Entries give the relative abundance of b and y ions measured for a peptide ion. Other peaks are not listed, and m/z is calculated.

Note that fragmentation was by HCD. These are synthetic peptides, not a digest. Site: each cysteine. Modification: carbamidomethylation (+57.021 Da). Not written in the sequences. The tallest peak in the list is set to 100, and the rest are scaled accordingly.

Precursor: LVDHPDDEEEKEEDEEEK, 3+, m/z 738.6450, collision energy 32
147.113(14.1) = y1
213.160(8.9) = b2
276.155(23.3) = y2
328.187(6.2) = b3
405.198(4.8) = y3
461.201(1.8) = b8^2
465.246(22.2) = b4
518.227(11.6) = y8^2
525.722(1.9) = b9^2
534.241(17.1) = y4
582.749(10.4) = y9^2
647.270(1.9) = y10^2
649.268(8.9) = y5
654.291(1.7) = b11^2
677.325(4.7) = b6
711.791(11.7) = y11^2
718.812(5.8) = b12^2
769.305(10.8) = y12^2
778.310(18.3) = y6
783.334(4.8) = b13^2
792.352(13.9) = b7
826.818(5.4) = y13^2
840.847(10.9) = b14^2
875.345(100.0) = y14^2
905.369(6.6) = b15^2
907.353(33.1) = y7
921.395(13.2) = b8
943.874(20.4) = y15^2
969.890(7.3) = b16^2
1001.388(40.3) = y16^2
1034.411(6.6) = b17^2
1035.448(10.6) = y8
1050.438(17.9) = b9
1050.922(5.0) = y17^2
1164.490(5.4) = y9
1179.480(18.8) = b10
1307.575(3.7) = b11

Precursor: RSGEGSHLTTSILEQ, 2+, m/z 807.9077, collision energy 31
147.076(53.2) = y1
244.140(2.3) = b2
276.119(24.2) = y2
356.162(13.6) = b7^2
389.203(25.3) = y3
412.704(21.4) = b8^2
430.204(10.0) = b4
463.228(35.9) = b9^2
487.226(2.1) = b5
502.287(4.2) = y4
513.752(34.4) = b10^2
557.268(100.0) = b11^2
574.258(10.5) = b6
589.319(4.4) = y5
613.810(58.2) = b12^2
670.352(81.0) = b13^2
690.367(4.2) = y6
711.317(28.7) = b7
734.873(94.9) = b14^2
791.415(4.4) = y7
824.401(45.7) = b8
904.499(2.1) = y8
925.449(19.7) = b9
1026.496(16.9) = b10
1041.557(4.6) = y9
1113.528(14.7) = b11
1226.612(45.2) = b12
1339.696(33.6) = b13
1468.739(17.4) = b14

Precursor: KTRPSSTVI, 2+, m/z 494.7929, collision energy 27
132.102(19.8) = y1
231.170(13.6) = y2
379.711(17.7) = b7^2
386.251(9.7) = b3
429.246(100.0) = b8^2
603.335(6.6) = y6
657.368(6.6) = b6
758.416(17.5) = b7
759.436(11.8) = y7
857.484(34.8) = b8
860.484(27.6) = y8

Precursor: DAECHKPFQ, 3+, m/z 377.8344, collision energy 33
147.076(100.0) = y1
187.071(32.2) = b2
294.145(15.3) = y2
316.114(2.5) = b3
328.679(16.7) = y5^2
391.198(34.9) = y3
408.695(35.7) = y6^2
473.216(9.8) = y7^2
508.735(14.1) = y8^2
519.293(25.0) = y4
656.352(15.3) = y5
816.382(3.0) = y6

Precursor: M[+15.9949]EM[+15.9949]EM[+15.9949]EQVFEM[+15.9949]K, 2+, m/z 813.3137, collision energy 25
147.113(10.7) = y1
277.085(26.8) = b2
294.148(38.8) = y2
423.191(42.7) = y3
424.121(20.7) = b3
553.163(14.8) = b4
570.259(100.0) = y4
669.328(31.5) = y5
675.275(22.4) = y10^2
700.199(11.2) = b5
739.796(4.3) = y11^2
797.386(17.1) = y6
829.241(11.0) = b6
926.429(21.3) = y7
957.300(16.4) = b7
1056.368(37.6) = b8
1073.464(18.4) = y8
1202.507(23.1) = y9
1203.437(19.5) = b9
1332.479(8.9) = b10
1349.542(15.6) = y10
1478.585(2.1) = y11
1479.515(3.8) = b11

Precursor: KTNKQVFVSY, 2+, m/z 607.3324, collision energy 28
182.081(29.7) = y1
230.150(3.1) = b2
269.113(100.0) = y2
344.193(4.5) = b3
350.211(3.6) = b6^2
368.182(9.6) = y3
423.745(20.2) = b7^2
435.740(0.4) = y7^2
472.288(8.2) = b4
473.279(37.8) = b8^2
515.250(5.8) = y4
516.795(25.7) = b9^2
600.346(6.6) = b5
614.318(1.1) = y5
699.415(24.6) = b6
742.377(1.1) = y6
846.483(28.0) = b7
870.472(1.9) = y7
945.552(52.2) = b8
984.515(4.1) = y8
1032.584(7.2) = b9
1085.563(7.7) = y9

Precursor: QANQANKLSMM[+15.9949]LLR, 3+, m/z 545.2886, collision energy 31
175.119(25.8) = y1
200.103(19.3) = b2
274.665(2.8) = y4^2
288.203(16.2) = y2
314.146(29.7) = b3
340.185(9.0) = y5^2
383.701(4.9) = y6^2
401.287(27.4) = y3
440.243(4.5) = y7^2
442.204(1.4) = b4
504.291(15.3) = y8^2
513.242(2.8) = b5
548.323(46.6) = y4
561.312(25.9) = y9^2
596.831(43.7) = y10^2
660.860(11.5) = y11^2
679.363(37.2) = y5
717.881(38.7) = y12^2
753.400(18.6) = y13^2
755.379(2.1) = b7
766.395(100.0) = y6
879.479(38.0) = y7
955.496(1.4) = b9
1007.574(3.2) = y8
1121.617(3.2) = y9
1192.654(2.0) = y10

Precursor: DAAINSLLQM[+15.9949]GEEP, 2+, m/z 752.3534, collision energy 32
116.071(100.0) = y1
187.071(50.7) = b2
258.108(88.3) = b3
371.193(12.4) = b4
485.235(9.2) = b5
572.267(12.0) = b6
685.352(13.2) = b7

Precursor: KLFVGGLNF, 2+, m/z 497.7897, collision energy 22
166.086(71.8) = y1
242.186(7.9) = b2
280.129(38.7) = y2
301.687(1.7) = b6^2
358.229(3.3) = b7^2
389.255(16.9) = b3
393.213(2.2) = y3
415.250(7.4) = b8^2
450.235(2.0) = y4
488.323(48.1) = b4
507.256(19.2) = y5
545.345(7.7) = b5
602.366(30.4) = b6
606.325(13.4) = y6
715.450(66.6) = b7
753.393(6.6) = y7
829.493(100.0) = b8

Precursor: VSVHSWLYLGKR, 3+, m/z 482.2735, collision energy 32
175.119(33.9) = y1
180.621(1.6) = y3^2
187.108(13.9) = b2
237.163(16.5) = y4^2
303.214(5.9) = y2
318.695(15.9) = y5^2
348.677(5.5) = b6^2
360.235(100.0) = y3
405.219(14.0) = b7^2
423.235(6.7) = b4
473.319(99.3) = y4
510.267(13.2) = b5
511.793(14.1) = y8^2
580.322(54.5) = y9^2
629.856(8.0) = y10^2
636.383(89.5) = y5
673.372(32.7) = y11^2
696.346(18.5) = b6
749.467(31.0) = y6
809.430(36.0) = b7
935.546(24.7) = y7
972.494(5.7) = b8
1022.578(47.9) = y8
1159.637(2.2) = y9

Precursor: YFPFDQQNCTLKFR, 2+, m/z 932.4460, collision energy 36
175.119(89.8) = y1
322.187(85.8) = y2
450.282(37.6) = y3
563.366(29.4) = y4
655.320(19.1) = y10^2
664.414(25.3) = y5
777.380(23.5) = y12^2
824.445(35.0) = y6
938.488(100.0) = y7
1066.546(88.4) = y8
1194.605(30.8) = y9
1309.632(77.3) = y10
1553.753(31.7) = y12